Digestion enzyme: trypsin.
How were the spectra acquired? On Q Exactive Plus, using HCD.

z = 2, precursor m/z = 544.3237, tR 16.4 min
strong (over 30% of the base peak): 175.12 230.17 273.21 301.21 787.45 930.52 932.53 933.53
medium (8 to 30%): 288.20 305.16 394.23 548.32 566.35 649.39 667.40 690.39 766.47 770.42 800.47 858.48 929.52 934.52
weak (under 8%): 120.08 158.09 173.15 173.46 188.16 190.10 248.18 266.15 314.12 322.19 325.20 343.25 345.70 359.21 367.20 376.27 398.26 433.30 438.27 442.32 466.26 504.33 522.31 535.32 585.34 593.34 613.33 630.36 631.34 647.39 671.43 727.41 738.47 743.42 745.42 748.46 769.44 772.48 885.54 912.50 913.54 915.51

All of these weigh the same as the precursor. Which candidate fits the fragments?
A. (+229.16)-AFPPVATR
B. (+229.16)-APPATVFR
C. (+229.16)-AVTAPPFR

(+229.16)-APPATVFR, choice B. The b and y ion matches total 5 for A, 13 for B and 7 for C.

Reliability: 99%
Peaks accounted for: immonium F (120.08) | y1-NH3+ (158.09) | y1+ (175.12) | intact tag (230.17) | int. PPA (266.15) | a1+ (273.21) | b1+ (301.21) | y2-NH3+ (305.16) | y2+ (322.19) | y6++ (345.70) | int. PPAT (367.20) | y7++ (394.23) | b2+ (398.26) | int. PPATV (466.26) | parent-H2O++ (535.32) | b4+ (566.35) | y5+ (593.34) | int. PPATVF (613.33) | b5-H2O+ (649.39) | b5+ (667.40) | y6+ (690.39) | a6+ (738.47) | b6-H2O+ (748.46) | b6+ (766.47) | y7-H2O+ (769.44) | y7-NH3+ (770.42) | y7+ (787.45) | b7+ (913.54)